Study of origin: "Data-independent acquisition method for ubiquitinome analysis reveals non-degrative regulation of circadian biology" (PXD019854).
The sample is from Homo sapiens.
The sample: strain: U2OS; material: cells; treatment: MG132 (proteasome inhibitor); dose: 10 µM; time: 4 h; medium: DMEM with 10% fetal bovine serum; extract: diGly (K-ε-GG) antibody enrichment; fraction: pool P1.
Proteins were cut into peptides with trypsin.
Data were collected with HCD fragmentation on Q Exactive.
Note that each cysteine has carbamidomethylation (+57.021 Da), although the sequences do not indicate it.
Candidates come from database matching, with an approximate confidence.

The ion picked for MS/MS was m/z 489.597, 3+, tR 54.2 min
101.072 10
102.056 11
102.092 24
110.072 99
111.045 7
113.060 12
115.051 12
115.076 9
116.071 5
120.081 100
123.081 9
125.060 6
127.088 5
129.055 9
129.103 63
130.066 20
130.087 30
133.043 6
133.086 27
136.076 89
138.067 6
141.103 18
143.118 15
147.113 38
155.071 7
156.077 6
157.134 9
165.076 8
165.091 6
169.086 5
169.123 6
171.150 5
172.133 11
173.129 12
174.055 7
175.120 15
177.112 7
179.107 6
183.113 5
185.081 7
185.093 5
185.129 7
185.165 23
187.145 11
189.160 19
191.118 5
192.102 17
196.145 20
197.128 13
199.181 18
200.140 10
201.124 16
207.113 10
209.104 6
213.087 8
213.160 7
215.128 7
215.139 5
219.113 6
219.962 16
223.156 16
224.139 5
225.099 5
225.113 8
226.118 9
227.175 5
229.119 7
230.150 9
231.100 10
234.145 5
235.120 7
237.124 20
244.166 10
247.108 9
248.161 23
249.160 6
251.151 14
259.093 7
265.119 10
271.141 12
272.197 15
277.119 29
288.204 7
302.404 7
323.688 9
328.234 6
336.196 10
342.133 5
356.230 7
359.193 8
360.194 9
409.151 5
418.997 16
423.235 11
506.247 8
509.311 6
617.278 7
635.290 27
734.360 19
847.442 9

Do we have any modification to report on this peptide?
Yes. To be listed: a diglycine remnant of ubiquitin on K4.

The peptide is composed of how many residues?
A total of 11 residues.

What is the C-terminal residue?
Lysine [K].

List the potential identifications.
YTLK[GG]IVEEETK
Reliability: confident

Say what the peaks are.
{"y1": 147.113, "y2": 248.161, "y4": 506.247, "y5": 635.290, "y6": 734.360, "y7": 847.442, "b2": 265.119, "y1-18": 129.103, "y1-17": 130.087, "y2-18": 230.150, "y2-17(2+)": 116.071, "y3-18": 359.193, "y5-18": 617.278, "b2-18": 247.108, "b3-18": 360.194, "a2": 237.124, "imm E": 102.056, "imm Y": 136.076}

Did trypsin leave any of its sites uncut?
There are none.

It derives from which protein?
Microfibrillar-associated protein 1 (MFAP1, P55081), residues 239 to 249.

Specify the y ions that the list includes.
y1, y2, y4, y5, y6 and y7.